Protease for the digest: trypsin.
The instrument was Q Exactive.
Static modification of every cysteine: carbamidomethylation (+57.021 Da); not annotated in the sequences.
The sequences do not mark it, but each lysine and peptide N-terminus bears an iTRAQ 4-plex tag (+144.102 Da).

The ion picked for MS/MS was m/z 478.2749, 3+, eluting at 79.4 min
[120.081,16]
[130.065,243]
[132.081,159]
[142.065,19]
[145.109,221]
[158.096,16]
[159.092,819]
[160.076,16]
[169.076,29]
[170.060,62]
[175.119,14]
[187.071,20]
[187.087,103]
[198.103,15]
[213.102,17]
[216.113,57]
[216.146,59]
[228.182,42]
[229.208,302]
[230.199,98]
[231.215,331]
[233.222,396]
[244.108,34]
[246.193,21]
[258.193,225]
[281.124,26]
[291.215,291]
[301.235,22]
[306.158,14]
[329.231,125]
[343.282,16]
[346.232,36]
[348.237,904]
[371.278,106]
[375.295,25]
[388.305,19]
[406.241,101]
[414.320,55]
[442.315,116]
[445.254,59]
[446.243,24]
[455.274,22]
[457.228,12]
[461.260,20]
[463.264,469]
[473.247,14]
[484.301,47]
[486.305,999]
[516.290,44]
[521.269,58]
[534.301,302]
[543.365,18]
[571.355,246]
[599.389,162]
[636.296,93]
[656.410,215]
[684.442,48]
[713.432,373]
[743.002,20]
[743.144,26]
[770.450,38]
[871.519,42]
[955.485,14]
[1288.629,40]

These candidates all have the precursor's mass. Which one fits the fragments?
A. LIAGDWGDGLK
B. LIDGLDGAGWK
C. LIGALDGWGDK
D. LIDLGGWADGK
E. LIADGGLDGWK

D

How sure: 99%
Fragment assignments:
291.215  y1 +K
348.237  y2 +G
463.264  y3 +D
534.301  y4 +A
258.193  b1 +L
371.278  b2 +I
486.305  b3 +D
599.389  b4 +L
656.410  b5 +G
713.432  b6 +G
445.254  y3-H2O
516.290  y4-H2O
230.199  a1
343.282  a2
187.071  internal AD
216.113  internal GW-CO
244.108  internal GW
159.092  Imm-W
145.109  whole tag